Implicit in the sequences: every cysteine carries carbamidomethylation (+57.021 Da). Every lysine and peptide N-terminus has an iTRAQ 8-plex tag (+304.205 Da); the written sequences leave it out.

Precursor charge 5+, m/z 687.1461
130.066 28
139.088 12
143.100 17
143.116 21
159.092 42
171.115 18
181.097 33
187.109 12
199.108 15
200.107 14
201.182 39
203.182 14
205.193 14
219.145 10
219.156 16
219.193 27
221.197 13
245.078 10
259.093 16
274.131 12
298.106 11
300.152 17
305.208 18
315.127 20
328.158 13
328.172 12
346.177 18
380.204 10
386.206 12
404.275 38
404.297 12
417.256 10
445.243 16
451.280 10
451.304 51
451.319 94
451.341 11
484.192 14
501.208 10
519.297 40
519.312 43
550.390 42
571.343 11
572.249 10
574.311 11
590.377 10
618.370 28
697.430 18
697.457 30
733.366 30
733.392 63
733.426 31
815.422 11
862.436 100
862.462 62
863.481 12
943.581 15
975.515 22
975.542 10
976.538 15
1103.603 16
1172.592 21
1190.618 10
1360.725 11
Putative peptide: VDVDELQSVAQDWAVEAMPTFVFVK - 0.99
PTMs: only the fixed ones; Monoisotopic mass: 3430.7944 Da; Mass error: -29.2 ppm; Intensity explained: 56%; Bonds covered: 14 of 24; Observed mass: 3430.694 Da; Residues whose order the peaks leave open: V9-A10, Q11-M18, P19-T20, F21-V22
Peak labels: 143.116 -> int. VA-CO, 159.092 -> immonium W, 171.115 -> int. VA, 181.097 -> int. PT-H2O, 187.109 -> int. SV, 199.108 -> int. PT, 200.107 -> int. AQ, 245.078 -> int. DE, 300.152 -> int. AVE, 305.208 -> intact tag, 315.127 -> int. AQD, 346.177 -> int. PTF, 386.206 -> int. QSVA, 404.275 -> b_1, 445.243 -> int. PTFV, 451.319 -> y_1, 501.208 -> int. AQDW, 519.312 -> b_2, 550.390 -> y_2, 571.343 -> y_7^2, 590.377 -> a_3, 618.370 -> b_3, 697.457 -> y_3, 733.392 -> b_4, 862.436 -> b_5, 943.581 -> y_5, 975.542 -> b_6, 1103.603 -> b_7, 1172.592 -> b_8-H2O, 1190.618 -> b_8, 1360.725 -> b_10

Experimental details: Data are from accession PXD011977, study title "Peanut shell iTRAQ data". organism=Arachis hypogaea. Experimental condition: run type: fraction series; material: shell; extract: high-pH reversed-phase peptide fraction; itraq channels: mixed treatment conditions. The protease used was trypsin. Data acquired on TripleTOF 5600.